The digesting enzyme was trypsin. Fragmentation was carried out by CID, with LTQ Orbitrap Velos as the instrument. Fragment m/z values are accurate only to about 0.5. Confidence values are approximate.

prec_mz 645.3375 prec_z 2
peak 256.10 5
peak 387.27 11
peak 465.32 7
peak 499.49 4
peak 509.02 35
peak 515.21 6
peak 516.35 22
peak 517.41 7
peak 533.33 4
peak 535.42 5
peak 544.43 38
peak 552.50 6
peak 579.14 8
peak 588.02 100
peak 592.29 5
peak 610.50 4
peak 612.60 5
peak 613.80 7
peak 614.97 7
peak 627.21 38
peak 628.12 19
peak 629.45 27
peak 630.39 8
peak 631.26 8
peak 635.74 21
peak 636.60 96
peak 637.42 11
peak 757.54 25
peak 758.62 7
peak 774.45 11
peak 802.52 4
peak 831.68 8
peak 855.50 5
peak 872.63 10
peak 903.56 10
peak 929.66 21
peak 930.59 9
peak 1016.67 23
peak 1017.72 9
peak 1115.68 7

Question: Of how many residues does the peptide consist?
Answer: 12 residues long.

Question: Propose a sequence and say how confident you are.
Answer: DSASGDKIELVR
Posterior probability: 0.99

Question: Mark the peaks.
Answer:
- y3, 387.27
- y4, 516.35
- y5, 629.45
- y6, 757.54
- y7, 872.63
- y8, 929.66
- y8^2, 465.32
- y9, 1016.67
- y10^2, 544.43
- y11^2, 588.02
- b6, 533.33
- b8, 774.45
- b9, 903.56
- b11, 1115.68
- y4-17, 499.49
- y5-17, 612.60
- y7-17, 855.50
- y10-18^2, 535.42
- b3-18, 256.10
- b6-18, 515.21
- y9^2 or b10^2, 509.02
- precursor-18^2, 636.60
- y4 13C, 517.41
- y5 13C, 630.39
- y6 13C, 758.62
- y8 13C, 930.59
- y9 13C, 1017.72